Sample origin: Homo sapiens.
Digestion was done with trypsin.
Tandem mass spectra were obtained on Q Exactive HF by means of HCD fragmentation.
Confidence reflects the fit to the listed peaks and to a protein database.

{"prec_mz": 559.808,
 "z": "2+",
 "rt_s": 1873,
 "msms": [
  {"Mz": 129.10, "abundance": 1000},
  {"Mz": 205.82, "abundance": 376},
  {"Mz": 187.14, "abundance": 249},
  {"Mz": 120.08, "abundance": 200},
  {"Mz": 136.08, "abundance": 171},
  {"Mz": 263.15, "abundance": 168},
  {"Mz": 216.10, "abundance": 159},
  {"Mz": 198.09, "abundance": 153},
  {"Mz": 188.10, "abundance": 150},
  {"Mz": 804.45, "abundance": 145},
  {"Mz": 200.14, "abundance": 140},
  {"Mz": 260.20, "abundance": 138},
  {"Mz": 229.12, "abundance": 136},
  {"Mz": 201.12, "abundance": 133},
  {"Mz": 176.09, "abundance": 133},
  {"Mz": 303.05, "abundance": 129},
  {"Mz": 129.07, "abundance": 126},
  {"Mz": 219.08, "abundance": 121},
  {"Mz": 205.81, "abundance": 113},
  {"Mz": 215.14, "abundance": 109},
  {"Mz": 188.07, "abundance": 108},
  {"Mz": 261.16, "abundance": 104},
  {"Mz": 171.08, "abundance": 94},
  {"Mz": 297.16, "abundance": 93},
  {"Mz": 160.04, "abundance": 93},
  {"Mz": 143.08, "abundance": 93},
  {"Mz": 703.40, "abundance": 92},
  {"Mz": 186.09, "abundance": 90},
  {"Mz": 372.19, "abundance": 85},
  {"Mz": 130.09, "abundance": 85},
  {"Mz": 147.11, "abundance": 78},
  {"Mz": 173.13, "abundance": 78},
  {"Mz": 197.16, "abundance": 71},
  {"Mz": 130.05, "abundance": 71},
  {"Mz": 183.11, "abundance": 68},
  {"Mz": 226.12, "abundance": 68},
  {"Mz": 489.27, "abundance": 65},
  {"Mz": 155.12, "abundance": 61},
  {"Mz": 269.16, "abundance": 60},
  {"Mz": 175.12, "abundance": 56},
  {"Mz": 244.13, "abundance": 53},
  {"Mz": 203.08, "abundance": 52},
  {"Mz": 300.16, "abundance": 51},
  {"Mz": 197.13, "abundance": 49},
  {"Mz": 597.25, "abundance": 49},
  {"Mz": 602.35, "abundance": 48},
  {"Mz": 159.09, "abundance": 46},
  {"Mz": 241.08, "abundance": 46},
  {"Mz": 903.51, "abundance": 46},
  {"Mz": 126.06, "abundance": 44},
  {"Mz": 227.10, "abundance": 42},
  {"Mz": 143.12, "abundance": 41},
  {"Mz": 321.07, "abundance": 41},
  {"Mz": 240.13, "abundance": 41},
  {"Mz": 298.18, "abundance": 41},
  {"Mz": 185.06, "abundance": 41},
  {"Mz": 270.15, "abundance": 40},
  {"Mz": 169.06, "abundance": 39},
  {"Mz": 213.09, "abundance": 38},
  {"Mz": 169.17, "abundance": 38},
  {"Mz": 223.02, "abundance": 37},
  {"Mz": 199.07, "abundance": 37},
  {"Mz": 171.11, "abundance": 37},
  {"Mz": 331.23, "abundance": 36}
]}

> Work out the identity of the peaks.
147.11 y1 | 261.16 y2 | 489.27 y4 | 602.35 y5 | 703.40 y6 | 804.45 y7 | 903.51 y8 | 216.10 b2 | 129.10 y1-H2O | 130.09 y1-NH3 | 244.13 y2-NH3 | 372.19 y3-H2O | 198.09 b2-H2O | 199.07 b2-NH3 | 297.16 b3-H2O | 188.10 a2

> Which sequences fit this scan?
NTVTTLVENK
ID confidence: 99%
Other possibilities: nothing close

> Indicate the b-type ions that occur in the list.
b2.

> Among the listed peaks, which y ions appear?
y1, y2, y4, y5, y6, y7 and y8.